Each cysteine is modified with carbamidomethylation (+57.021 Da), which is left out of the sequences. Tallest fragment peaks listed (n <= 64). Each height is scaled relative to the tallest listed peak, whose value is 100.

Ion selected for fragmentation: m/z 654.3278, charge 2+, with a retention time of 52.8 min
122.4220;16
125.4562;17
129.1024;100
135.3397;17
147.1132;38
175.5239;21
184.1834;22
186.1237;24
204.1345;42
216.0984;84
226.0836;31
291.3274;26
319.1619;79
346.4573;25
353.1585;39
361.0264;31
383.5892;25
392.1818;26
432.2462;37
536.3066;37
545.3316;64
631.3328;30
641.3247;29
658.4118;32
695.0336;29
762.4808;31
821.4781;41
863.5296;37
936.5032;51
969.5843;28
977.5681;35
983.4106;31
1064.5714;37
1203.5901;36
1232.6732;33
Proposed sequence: NEQDYILIDGK
Chance of being right: 99%
Chemical formula: C57H90N14O21; Monoisotopic mass: 1306.6405 Da; Precursor mass error: +0.4 ppm; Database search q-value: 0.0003; Measured neutral mass: 1306.641 Da; Residues whose order the peaks leave open: N1-E2
Identified fragments:
y1-H2O	129.1024
y1	147.1132
y2-H2O	186.1237
y2	204.1345
a2	216.0984
b2-H2O	226.0836
y3	319.1619
int DYI	392.1818
y4	432.2462
y5	545.3316
y6	658.4118
y7	821.4781
y8	936.5032
y9	1064.5714

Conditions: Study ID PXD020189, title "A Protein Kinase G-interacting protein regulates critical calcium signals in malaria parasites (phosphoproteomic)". The sample material stems from Plasmodium berghei ANKA. Recorded for this sample: strain: ANKA. The protein sample was treated with trypsin for digestion. These spectra were measured on Orbitrap Fusion Lumos.